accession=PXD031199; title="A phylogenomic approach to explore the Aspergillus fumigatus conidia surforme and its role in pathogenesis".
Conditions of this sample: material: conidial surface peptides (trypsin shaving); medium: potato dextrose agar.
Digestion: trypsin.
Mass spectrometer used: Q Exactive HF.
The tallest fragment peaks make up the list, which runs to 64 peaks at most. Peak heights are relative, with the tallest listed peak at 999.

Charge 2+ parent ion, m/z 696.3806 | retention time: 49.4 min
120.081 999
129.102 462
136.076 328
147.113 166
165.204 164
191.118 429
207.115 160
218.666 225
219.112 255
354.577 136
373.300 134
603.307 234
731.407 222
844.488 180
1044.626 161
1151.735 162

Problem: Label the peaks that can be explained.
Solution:
  120.081 imm F
  129.102 y1-18
  191.118 a2
  219.112 b2
  603.307 y6
  731.407 y7
  844.488 y8
  147.113 y1
  1044.626 y10

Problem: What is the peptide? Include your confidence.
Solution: FAESLLKAAQGEK
Confidence in the match: 0.99
Alternatives: none found

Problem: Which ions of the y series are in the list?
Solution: y1, y6, y7, y8 and y10.

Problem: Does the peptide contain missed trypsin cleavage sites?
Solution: Yes: after K7 (1 in all).